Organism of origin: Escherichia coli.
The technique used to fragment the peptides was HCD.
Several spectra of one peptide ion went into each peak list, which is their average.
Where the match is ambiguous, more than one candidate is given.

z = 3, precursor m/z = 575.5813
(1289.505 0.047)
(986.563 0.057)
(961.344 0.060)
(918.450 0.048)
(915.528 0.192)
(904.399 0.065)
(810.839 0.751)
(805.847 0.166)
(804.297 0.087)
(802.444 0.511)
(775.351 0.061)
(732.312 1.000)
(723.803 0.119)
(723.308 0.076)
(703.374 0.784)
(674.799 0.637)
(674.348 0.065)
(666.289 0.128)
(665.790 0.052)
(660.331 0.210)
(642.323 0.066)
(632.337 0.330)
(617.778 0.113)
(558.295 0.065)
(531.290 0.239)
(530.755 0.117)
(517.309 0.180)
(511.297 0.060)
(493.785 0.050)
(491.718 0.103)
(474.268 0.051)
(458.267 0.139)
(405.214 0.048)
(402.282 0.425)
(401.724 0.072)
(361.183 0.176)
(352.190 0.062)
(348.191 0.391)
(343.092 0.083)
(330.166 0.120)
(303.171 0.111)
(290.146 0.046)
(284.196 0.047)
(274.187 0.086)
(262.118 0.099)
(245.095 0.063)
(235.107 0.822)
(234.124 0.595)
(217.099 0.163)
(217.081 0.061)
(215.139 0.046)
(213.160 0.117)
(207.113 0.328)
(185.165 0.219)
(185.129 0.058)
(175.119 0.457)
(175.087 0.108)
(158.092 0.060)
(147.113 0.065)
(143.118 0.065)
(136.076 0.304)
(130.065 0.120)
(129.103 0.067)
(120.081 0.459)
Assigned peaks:
175.119  y1 +R
290.146  y2 +D
361.183  y3 +A
474.268  y4 +L
531.290  y5 +G
660.331  y6 +E
775.351  y7 +D
904.399  y8 +E
530.755  y9 2+ +R
617.778  y10 2+ +M[Carbamyl]
674.799  y11 2+ +N
732.312  y12 2+ +D
805.847  y13 2+ +F
262.118  b2 +NF
158.092  y1-NH3
642.323  y6-H2O
665.790  y11-H2O 2+
666.289  y11-NH3 2+
723.308  y12-H2O 2+
723.803  y12-NH3 2+
245.095  b2-NH3
234.124  a2
185.129  int(LA)
120.081  imm(F)
Putative IDs:
1) NFDNM[Carbamyl]REDEGLADR (confident)
Modifications: carbamylation on M5; Calculated monoisotopic mass: 1723.7220 Da; Source protein: Alkyl hydroperoxide reductase C (ahpC, P0AE08); Location: 107-120; Protein's organism: Escherichia coli